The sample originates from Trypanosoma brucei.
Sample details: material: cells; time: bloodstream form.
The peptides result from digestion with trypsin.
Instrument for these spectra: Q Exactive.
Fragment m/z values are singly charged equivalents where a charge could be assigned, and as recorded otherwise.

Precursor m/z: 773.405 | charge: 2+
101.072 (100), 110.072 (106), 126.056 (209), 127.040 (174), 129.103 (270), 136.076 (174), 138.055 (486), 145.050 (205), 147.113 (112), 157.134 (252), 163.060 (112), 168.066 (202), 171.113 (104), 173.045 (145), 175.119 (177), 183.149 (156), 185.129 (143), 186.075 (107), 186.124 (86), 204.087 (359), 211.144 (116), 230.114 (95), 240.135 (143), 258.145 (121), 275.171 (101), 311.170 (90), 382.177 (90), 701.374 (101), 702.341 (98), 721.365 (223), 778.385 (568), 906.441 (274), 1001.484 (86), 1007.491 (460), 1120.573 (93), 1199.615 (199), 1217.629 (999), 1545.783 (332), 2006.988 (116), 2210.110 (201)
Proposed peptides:
* IGSAPLTQGPSSFQR	almost certain
Monoisotopic mass: 1544.7947 Da
Backbone bonds with an ion: 9 of 14
From protein: MIF4G domain-containing protein (Tb08.29H22.940, Q57VY5)
Position in protein: 13-27
Organism: Trypanosoma brucei
Measured neutral mass: 1544.795 Da
Residues the ladder does not order: I1-G2, P10-Q14
Peaks accounted for: immonium Q = 101.072, b2 = 171.113, y1 = 175.119, int. PL-CO = 183.149, int. PL = 211.144, int. TQ = 230.114, b3-H2O = 240.135, b3 = 258.145, b4-H2O = 311.170, y6 = 721.365, y7 = 778.385, y8 = 906.441, y9 = 1007.491, y10 = 1120.573, y11-H2O = 1199.615, y11 = 1217.629